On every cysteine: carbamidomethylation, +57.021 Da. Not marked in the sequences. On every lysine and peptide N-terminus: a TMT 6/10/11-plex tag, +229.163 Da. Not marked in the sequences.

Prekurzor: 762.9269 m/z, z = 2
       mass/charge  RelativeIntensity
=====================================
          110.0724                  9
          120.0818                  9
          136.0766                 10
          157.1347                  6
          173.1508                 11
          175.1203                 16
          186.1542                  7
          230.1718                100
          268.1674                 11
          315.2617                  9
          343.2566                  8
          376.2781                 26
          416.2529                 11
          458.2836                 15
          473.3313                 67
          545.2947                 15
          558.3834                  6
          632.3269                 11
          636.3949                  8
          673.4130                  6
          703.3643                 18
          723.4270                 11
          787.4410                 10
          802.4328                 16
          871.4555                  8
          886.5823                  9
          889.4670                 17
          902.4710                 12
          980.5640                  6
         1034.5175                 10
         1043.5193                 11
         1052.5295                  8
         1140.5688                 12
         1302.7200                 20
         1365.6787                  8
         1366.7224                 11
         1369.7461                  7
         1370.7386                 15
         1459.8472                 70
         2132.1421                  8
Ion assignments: 376.2781: y(1)+ +K, 473.3313: y(2)+ +P, 636.3949: y(3)+ +Y, 723.4270: y(4)+ +S, 980.5640: y(7)+ +SAV, 416.2529: b(1)+ +W, 545.2947: b(2)+ +E, 632.3269: b(3)+ +S, 703.3643: b(4)+ +A, 802.4328: b(5)+ +V, 889.4670: b(6)+ +S, 1052.5295: b(7)+ +Y, 871.4555: b(6)-H2O+, 1034.5175: b(7)-H2O+, 136.0766: immonium Y, 230.1718: intact tag
Proposed sequence: WESAVSYPK - 99%
Monoisotopic mass: 1523.8390 Da
Cleavages seen: 8 of 8
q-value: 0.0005
Species: Cupriavidus necator
Residues the ladder does not order: none

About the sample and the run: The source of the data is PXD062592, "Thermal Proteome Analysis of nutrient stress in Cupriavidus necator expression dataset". Sample source (organism): Cupriavidus necator H16. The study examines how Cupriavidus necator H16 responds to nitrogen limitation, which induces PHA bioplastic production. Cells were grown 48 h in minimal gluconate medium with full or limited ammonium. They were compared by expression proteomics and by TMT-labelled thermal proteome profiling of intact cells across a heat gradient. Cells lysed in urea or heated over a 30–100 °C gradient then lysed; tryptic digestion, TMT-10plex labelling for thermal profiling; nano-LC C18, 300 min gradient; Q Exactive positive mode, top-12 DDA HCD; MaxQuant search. Sample conditions: strain: H16; material: cells. Enzyme used for proteolysis: trypsin. Note that the instrument was Q Exactive. Fragment m/z values are singly charged equivalents where a charge could be assigned, and as recorded otherwise.